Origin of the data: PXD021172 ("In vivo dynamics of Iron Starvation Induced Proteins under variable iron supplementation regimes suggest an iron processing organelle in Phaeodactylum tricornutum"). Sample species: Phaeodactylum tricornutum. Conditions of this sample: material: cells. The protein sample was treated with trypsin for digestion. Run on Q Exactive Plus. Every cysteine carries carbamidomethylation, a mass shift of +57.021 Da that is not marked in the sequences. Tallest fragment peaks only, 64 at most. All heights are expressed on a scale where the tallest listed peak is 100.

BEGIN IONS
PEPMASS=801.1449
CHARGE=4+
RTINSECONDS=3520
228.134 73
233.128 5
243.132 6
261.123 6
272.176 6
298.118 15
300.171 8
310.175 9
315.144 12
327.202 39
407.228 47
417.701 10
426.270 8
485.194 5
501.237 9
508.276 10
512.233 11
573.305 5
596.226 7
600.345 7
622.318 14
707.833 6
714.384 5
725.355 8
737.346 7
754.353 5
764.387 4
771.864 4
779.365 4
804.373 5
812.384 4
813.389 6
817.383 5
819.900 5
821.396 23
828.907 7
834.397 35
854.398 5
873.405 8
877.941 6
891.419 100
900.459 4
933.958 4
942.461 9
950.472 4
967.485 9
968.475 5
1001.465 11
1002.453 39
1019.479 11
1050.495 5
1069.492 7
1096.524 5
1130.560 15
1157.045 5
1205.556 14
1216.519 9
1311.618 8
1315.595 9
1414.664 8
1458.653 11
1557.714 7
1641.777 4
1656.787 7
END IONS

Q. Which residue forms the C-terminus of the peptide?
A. Lysine, written K.

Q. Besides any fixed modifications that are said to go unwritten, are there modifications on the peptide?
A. Yes. Modification list: oxidation on M5.

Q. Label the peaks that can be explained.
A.
891.419,y8
228.134,b2
407.228,y3
1002.453,y9-NH3
327.202,b3
834.397,y7
821.396,b15 2+
1130.560,b10
1205.556,y10
622.318,y5
315.144,internal-WQ
512.233,internal-PLDAD
1001.465,y9-H2O
1019.479,y9
417.701,y7 2+
508.276,y4
501.237,y9-H2O 2+
942.461,b17 2+
310.175,y2
426.270,b4
873.405,y8-H2O
300.171,internal-LW
737.346,y6
272.176,internal-LW-CO
243.132,internal-IE
877.941,b16 2+
261.123,internal-PY
233.128,internal-PY-CO
573.305,b5
812.384,b15-H2O 2+
1641.777,b15

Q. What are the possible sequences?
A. VQVVM(ox)NTEGRPLDADIELWQGPDNTPYK
Confidence: 0.99

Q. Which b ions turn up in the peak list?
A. b2, b3, b4, b5, b10, b15, b16 and b17.

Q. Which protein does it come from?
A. Uncharacterized protein (PTTT1_LOCUS37588, A0A8J9X4X0), residues 59 to 86.

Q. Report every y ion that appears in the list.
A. y2, y3, y4, y5, y6, y7, y8, y9 and y10.